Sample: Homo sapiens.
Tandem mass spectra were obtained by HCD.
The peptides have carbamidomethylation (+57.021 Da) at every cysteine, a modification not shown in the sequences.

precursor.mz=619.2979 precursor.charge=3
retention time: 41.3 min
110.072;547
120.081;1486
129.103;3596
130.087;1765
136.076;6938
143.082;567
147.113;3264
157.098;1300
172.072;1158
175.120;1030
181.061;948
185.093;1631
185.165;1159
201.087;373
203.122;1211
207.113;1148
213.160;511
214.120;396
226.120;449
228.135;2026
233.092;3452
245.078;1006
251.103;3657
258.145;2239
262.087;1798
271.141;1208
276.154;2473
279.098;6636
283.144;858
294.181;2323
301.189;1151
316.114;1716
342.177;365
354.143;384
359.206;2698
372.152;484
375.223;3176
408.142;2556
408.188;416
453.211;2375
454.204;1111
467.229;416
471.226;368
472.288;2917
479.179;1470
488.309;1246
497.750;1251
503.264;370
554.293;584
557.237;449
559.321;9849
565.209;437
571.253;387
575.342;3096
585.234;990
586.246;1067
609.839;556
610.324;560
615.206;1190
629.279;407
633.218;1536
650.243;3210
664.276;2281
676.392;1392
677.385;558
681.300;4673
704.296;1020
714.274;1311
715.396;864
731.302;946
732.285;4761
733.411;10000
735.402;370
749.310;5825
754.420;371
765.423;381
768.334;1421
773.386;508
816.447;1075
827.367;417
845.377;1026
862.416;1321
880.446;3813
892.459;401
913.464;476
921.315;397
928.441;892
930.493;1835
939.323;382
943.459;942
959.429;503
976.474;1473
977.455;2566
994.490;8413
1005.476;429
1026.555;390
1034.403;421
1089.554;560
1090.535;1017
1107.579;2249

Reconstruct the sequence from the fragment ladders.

Precursor m/z 619.2979 at 3+ works out to 1854.872 Da neutral mass.

Start at 19.018 (water plus a proton) and follow the y series from the C-terminus:
y1 147.113: +128.095 = K
y2 276.154: +129.041 = E
y3 375.223: +99.069 = V
y4 488.309: +113.086 = L/I
y5 575.342: +87.033 = S
y6 676.392: +101.050 = T
y7 733.411: +57.019 = G
y8 880.446: +147.035 = M(+15.99)
y9 994.490: +114.044 = N
y10 1107.579: +113.089 = L/I
Intact peptide (MH+) less the final y ion: 748.30 = residues not identified by this step

Stepping through the b ions from the N-terminus, beginning from a proton (1.007):
b2 279.098: +278.091 = a gap that may be D + Y, or F + M, or M + M(+15.99) (this step gives no order)
b3 408.142: +129.044 = E
b4 479.179: +71.037 = A
b6 650.243: +171.064 = a gap that may be G + N (this step gives no order)
b7 749.310: +99.067 = V

Putting the steps together: [278.091]EA[171.064]VLNM(ox)GTSLVEK. This is not a full sequence. L is written for L/I.

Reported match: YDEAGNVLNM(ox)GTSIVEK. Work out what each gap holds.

278.091 = YD (calculated 278.090)
171.064 = GN (calculated 171.064)
The peptide's calculated mass is 1854.867 Da.

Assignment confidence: 0.99
Peak annotations: 129.103 y1-18; 130.087 y1-17; 136.076 imm Y; 147.113 y1; 172.072 internal-GN; 185.165 internal-VL-28; 201.087 internal-EA; 213.160 internal-VL; 214.120 internal-NV; 228.135 internal-LN; 245.078 internal-DE; 251.103 a2; 258.145 y2-18; 262.087 internal-NM(ox); 271.141 internal-GNV; 276.154 y2; 279.098 b2; 316.114 internal-DEA; 342.177 internal-AGNV; 372.152 internal-EAGN; 375.223 y3; 408.142 b3; 479.179 b4; 488.309 y4; 497.750 y9^2; 554.293 y10^2; 575.342 y5; 633.218 b6-17; 650.243 b6; 676.392 y6; 715.396 y7-18; 731.302 b7-18; 732.285 b7-17; 733.411 y7; 749.310 b7; 816.447 y8-64; 845.377 b8-17; 880.446 y8; 928.441 parent^2; 930.493 y9-64; 976.474 y9-18; 977.455 y9-17; 994.490 y9; 1089.554 y10-18; 1107.579 y10